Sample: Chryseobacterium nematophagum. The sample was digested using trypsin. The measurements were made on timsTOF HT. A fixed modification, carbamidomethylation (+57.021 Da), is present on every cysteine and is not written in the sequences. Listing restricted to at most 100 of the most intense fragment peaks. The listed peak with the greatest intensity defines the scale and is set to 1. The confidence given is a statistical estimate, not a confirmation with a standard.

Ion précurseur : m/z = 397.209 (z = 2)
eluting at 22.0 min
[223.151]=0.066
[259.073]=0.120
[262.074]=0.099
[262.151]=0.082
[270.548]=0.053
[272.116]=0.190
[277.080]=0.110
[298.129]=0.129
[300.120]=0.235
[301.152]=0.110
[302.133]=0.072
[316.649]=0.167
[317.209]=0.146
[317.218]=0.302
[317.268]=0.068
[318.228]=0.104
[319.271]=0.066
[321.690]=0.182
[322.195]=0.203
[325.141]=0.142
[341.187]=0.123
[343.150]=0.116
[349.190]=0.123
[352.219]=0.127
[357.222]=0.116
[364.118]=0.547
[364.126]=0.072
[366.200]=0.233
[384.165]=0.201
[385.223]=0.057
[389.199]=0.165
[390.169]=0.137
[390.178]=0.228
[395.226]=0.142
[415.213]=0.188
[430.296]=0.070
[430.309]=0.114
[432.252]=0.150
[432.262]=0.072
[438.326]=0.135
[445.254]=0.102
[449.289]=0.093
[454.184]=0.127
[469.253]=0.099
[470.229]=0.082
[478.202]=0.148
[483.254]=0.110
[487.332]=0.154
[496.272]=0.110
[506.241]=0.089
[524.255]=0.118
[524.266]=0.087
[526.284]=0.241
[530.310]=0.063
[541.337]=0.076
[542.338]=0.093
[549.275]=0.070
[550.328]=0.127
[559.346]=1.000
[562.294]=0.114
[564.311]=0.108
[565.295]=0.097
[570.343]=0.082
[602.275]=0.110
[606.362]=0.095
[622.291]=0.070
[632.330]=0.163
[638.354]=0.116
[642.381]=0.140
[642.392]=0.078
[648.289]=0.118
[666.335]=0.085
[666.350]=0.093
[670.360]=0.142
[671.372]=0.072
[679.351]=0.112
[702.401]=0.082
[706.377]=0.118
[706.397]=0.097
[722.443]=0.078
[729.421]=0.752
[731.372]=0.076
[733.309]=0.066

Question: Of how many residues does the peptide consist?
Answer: Number of residues: 7.

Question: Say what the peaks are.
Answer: 300.120 [b3-CH4SO] | 317.218 [y3] | 364.118 [b3] | 430.296 [y4] | 526.284 [b5-CH4SO] | 541.337 [y5-H2O] | 559.346 [y5] | 642.381 [y6-CH4SO] | 706.377 [y6]

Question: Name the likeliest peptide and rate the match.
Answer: SM[+15.9949]EILGK, 95%

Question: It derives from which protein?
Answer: Enoyl-CoA hydratase (D1631_00790, A0A3M7TB36), residues 198 to 204 (other genes whose proteins hold it: 1).

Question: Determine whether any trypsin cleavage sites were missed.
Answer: Zero missed sites.

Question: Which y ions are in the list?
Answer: y3, y4, y5 and y6.